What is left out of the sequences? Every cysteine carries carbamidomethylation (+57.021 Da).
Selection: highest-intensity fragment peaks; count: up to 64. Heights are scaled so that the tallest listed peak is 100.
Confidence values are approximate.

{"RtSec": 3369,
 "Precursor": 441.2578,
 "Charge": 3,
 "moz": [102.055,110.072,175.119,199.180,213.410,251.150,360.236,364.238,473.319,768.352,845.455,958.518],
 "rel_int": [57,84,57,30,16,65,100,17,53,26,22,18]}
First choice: LLHLENELGKR (99%)
Modifications: none
Precursor mass error: +0.1 ppm
Cleavages seen: 5 of 10
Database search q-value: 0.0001
Order taken from the database: L1-H3, E5-E7, G9-K10
Peak assignments:
102.055 → imm E
110.072 → imm H
175.119 → y1
199.180 → a2
251.150 → int LH
360.236 → y3
364.238 → b3
473.319 → y4
845.455 → y7
958.518 → y8

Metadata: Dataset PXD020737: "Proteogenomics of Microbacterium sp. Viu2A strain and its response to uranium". Biological source: Microbacterium sp. Sample conditions: strain: Viu2A. The peptides result from digestion with trypsin. Measured on Q Exactive HF.